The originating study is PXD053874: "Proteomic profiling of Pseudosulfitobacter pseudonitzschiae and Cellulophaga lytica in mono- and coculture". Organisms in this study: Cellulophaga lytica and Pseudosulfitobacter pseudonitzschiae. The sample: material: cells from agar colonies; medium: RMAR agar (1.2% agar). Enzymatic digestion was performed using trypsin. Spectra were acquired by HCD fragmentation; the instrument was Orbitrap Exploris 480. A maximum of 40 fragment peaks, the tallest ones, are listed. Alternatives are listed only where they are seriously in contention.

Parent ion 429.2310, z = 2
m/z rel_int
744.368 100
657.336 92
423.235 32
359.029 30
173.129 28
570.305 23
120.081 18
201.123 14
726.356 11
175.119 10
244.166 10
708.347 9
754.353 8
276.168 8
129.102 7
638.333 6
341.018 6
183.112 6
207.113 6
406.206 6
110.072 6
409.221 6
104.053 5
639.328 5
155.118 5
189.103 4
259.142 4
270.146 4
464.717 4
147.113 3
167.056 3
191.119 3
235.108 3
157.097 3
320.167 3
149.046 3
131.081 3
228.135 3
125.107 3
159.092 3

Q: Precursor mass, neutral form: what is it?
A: Using (m/z − 1.00728) × 2, the mass is 856.447 Da.

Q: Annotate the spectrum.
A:
120.081	F immonium
173.129	a2
175.119	y1
183.112	b2-H2O
201.123	b2
207.113	SF-CO internal
235.108	SF internal
259.142	y2-NH3
270.146	b3-H2O
276.168	y2
320.167	y5-H2O^2
406.206	y3-NH3
423.235	y3
570.305	y4
639.328	y5-H2O
657.336	y5
726.356	y6-H2O
744.368	y6

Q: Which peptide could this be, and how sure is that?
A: LSSFFTR (99%)